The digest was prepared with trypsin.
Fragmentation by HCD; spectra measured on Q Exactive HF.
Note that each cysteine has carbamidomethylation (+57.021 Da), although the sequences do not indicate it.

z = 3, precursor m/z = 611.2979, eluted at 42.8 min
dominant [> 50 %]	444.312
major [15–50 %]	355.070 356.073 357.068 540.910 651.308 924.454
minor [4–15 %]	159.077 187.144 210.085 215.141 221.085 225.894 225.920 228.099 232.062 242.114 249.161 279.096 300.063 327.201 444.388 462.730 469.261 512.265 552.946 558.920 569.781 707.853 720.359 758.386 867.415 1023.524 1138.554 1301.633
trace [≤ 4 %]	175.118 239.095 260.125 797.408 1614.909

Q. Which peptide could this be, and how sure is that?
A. ASSATLYDVGFNHFFR
Probability correct: 99%

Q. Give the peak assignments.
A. 175.118 is y1 +R, 469.261 is y3 +FF, 720.359 is y5 +NH, 867.415 is y6 +F, 924.454 is y7 +G, 462.730 is y7^2, 1023.524 is y8 +V, 512.265 is y8^2, 1138.554 is y9 +D, 569.781 is y9^2, 1301.633 is y10 +Y, 651.308 is y10^2, 707.853 is y11^2 +L, 758.386 is y12^2 +T, 159.077 is b2 +AS, 228.099 is b3-H2O, 242.114 is int. SAT-H2O, 260.125 is int. SAT

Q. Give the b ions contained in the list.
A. b2.